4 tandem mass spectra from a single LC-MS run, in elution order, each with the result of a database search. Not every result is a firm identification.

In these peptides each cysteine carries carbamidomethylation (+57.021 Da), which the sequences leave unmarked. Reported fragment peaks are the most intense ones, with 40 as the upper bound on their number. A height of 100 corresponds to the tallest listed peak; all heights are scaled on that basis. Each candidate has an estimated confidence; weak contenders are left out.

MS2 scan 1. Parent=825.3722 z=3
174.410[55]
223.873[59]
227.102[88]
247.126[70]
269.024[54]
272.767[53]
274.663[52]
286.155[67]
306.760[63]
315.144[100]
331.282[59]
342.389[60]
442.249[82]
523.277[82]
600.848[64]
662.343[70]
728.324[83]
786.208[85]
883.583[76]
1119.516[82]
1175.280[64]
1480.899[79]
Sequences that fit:
1) GAWVHPEIDNPEYTHDATMYK | 60%
2) something unlisted | 40%
Interpreted peaks: b3 315.144 | y6 728.324 | b10 1119.516

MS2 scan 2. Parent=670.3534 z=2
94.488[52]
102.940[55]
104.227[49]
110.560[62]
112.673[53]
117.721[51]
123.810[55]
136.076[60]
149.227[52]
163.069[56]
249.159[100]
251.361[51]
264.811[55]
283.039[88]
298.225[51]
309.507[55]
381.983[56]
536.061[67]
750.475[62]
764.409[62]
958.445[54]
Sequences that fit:
1) YLALDLGGTNFR | 60%
2) something unlisted | 40%
Interpreted peaks: Y immonium 136.076 | a2 249.159 | y7 764.409

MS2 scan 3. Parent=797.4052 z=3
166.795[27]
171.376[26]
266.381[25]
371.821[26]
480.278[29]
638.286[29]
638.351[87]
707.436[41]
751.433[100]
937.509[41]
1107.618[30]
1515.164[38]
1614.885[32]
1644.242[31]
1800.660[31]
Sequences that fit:
1) QQYAQEHGLDLDQLLGTGLYK | 60%
2) something unlisted | 40%
Interpreted peaks: y4 480.278 | y6 638.351 | y7 751.433 | y10 1107.618

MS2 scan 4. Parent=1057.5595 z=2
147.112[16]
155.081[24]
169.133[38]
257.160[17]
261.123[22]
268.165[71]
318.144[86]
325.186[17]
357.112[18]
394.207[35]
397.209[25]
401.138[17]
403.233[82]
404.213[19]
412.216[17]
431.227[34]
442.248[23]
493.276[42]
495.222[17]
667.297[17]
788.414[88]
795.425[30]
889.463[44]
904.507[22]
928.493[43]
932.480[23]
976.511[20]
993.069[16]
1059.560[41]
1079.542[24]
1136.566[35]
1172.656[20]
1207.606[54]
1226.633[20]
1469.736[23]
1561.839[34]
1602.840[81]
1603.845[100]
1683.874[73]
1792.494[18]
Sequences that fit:
1) YPGLPGLEDLGITPSTVEQK | 90%
Elemental formula: C95H152N22O32; Error: +4.8 ppm; Cleavages seen: 9 of 19; Source protein: NADH dehydrogenase [ubiquinone] 1 alpha subcomplex subunit 9, mitochondrial (NDUFA9, A0A0F6MWZ2); Residues whose order the peaks leave open: Y1-P2, P5-D9, G11-I12, P14-V17, E18-Q19
Interpreted peaks: y1 147.112 | y2-H2O 257.160 | b2 261.123 | PGL internal 268.165 | b3 318.144 | GLPG internal 325.186 | PGLE internal 397.209 | a4 403.233 | y3 404.213 | b4 431.227 | y7 788.414 | y8 889.463 | y10 1059.560 | y11 1172.656 | y16 1683.874

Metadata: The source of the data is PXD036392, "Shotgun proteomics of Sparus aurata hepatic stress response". Taxon: Sparus aurata. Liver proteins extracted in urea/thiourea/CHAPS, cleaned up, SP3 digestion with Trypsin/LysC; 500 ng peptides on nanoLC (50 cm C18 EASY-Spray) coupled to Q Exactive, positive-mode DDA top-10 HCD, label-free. Experimental condition: material: liver; trial: hypoxia; time: 48 h. For digestion, trypsin was used. MS instrument: Q Exactive.